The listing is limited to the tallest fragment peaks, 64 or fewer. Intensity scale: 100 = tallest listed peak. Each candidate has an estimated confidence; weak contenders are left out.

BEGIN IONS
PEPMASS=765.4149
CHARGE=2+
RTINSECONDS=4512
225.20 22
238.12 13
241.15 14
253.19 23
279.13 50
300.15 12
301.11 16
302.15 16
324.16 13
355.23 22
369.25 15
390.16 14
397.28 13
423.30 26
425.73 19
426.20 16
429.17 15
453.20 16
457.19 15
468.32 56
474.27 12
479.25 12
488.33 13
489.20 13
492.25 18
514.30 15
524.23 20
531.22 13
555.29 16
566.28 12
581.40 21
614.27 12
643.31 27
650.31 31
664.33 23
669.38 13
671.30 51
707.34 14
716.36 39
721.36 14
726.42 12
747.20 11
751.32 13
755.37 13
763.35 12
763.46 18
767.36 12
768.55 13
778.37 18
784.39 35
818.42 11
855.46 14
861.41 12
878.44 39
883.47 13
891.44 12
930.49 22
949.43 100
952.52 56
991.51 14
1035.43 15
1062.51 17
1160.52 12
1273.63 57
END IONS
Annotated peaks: y2 (279.13) | internal-PPE (324.16) | b4 (369.25) | internal-LLAV (397.28) | y3 (426.20) | internal-PPEE (453.20) | b5 (468.32) | internal-PPEEA (524.23) | b6 (581.40) | internal-PPEEAF (671.30) | y8 (949.43) | y9 (1062.51)
Leading candidate: ALLAVLPPEEAFPY
ID confidence: 75%
Other candidates: nothing close

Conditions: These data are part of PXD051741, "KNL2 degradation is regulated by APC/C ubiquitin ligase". This sample is of Arabidopsis thaliana origin. Experimental condition: extract: IgG bead affinity purification, in-gel tryptic digest. Enzyme used for proteolysis: trypsin. Data were collected on maXis.